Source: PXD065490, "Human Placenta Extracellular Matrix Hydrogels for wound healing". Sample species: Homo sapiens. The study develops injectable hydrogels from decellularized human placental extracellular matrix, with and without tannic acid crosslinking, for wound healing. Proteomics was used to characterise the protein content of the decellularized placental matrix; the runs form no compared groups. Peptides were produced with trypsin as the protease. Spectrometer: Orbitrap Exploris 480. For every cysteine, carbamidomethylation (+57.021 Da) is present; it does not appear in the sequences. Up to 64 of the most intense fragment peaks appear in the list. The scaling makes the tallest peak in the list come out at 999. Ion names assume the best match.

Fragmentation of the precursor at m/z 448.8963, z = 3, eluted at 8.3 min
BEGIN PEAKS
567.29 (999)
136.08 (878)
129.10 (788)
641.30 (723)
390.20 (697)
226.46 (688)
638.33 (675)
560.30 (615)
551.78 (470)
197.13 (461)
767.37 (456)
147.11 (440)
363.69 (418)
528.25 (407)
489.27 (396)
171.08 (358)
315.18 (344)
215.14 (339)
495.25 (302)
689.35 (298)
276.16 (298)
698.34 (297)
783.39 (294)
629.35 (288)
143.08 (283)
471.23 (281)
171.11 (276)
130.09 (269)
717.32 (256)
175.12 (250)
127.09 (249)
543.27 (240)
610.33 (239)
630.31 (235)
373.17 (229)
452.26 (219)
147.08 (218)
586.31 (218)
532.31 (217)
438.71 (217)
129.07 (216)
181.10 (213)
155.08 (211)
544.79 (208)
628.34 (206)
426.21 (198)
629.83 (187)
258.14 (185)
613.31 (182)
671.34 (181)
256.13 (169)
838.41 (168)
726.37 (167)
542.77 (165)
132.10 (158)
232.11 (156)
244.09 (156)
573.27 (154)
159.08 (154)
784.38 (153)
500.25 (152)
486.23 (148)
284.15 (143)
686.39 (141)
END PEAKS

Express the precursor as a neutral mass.
1343.667 Da. Working: subtract the proton mass 1.00728 from the m/z, then multiply by 3.

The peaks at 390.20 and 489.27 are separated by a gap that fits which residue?
The distance between the peaks is 99.07, which fits the residue mass of valine (V), 99.07.

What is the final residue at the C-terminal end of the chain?
Lysine (K).

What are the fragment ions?
129.10 (y(1)-H2O), 130.09 (y(1)-NH3), 147.11 (y(1)), 215.14 (a(2)), 258.14 (y(2)-H2O), 276.16 (y(2)), 284.15 (b(5)-H2O 2+), 373.17 (y(3)-NH3), 390.20 (y(3)), 452.26 (b(4)-H2O), 489.27 (y(4)), 542.77 (y(10)-H2O 2+), 543.27 (y(10)-NH3 2+), 551.78 (y(10) 2+), 560.30 (y(5)), 567.29 (b(5)-H2O), 638.33 (b(6)-H2O), 671.34 (y(6)-H2O), 689.35 (y(6)), 767.37 (b(7)-H2O), 838.41 (b(8)-H2O)

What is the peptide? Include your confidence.
ELARDAEAVNEK
Confidence: high